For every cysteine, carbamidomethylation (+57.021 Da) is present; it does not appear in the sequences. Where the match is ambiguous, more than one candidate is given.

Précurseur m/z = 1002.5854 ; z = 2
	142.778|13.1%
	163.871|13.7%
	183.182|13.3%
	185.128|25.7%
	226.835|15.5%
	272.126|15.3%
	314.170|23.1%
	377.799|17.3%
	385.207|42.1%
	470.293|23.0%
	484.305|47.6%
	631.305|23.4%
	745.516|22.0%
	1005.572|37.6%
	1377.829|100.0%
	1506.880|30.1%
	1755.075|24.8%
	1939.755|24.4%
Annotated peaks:
1377.829	y13
1506.880	y14 +E
185.128	b2 +LA
314.170	b3 +E
385.207	b4 +A
Rank 1: LAEALEPELPLALAEAILK - 0.90
Calculated monoisotopic mass: 2003.1554 Da
Matched intensity: 43%
From protein: Protein adenylyltransferase SelO, mitochondrial (Selenoo, Q9DBC0)
Position in protein: 392-410
Protein's organism: Mus musculus
Stretches of unproven order: L1-A2, P7-K19

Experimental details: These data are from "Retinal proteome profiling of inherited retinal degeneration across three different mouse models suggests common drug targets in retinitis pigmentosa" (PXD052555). Origin (species): Mus musculus. The digest was prepared with trypsin. Note that the data were acquired on Q Exactive with HCD fragmentation.